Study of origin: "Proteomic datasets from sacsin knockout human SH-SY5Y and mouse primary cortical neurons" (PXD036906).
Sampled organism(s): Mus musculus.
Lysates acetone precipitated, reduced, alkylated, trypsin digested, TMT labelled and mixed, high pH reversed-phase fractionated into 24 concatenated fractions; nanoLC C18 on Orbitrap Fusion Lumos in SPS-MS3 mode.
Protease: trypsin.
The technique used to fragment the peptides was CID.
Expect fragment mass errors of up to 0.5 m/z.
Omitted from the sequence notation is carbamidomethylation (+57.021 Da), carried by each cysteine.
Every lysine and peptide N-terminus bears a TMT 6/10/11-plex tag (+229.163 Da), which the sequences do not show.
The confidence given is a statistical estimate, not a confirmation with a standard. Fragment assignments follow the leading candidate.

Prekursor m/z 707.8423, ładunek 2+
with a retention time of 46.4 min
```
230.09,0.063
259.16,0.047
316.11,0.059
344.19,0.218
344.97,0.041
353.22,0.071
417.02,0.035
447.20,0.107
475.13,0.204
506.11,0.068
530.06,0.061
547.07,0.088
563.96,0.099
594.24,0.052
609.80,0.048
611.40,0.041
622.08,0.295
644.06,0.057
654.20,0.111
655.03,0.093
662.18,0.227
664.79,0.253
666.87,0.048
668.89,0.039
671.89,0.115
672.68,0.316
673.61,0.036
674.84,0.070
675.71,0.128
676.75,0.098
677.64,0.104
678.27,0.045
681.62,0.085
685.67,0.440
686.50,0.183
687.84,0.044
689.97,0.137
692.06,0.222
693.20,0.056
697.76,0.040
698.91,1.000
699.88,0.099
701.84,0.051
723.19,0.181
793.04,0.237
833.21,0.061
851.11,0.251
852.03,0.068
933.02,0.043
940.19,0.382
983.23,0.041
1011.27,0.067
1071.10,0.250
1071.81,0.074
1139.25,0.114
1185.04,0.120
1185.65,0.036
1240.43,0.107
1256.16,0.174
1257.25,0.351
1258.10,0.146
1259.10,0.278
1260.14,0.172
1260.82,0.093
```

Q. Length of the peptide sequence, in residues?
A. It has 9 residues.

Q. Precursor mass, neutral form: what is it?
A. In daltons, 1413.670, from (m/z − 1.00728) × 2.

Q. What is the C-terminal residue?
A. It is arginine (R).

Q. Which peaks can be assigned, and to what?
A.
563.96: y4
692.06: y5
793.04: y6
940.19: y7
1071.10: y8
344.19: b1
475.13: b2
622.08: b3
723.19: b4
851.11: b5
1011.27: b6
1139.25: b7
1240.43: b8
547.07: y4-NH3
833.21: b5-H2O
316.11: a1
447.20: a2
594.24: a3
983.23: a6
698.91: precursor-H2O^2
693.20: y5 isotope
852.03: b5 isotope

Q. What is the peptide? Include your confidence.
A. NMFTQCQTR (99%)

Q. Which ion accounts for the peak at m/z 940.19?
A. The signal at m/z 940.19 is annotated y7: the last 7 residues (FTQCQTR), charge 1+.

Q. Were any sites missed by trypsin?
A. None were missed.

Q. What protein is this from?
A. Phosphatidylinositide phosphatase SAC2 (Inpp5f, Q8CDA1), residues 1120 to 1128.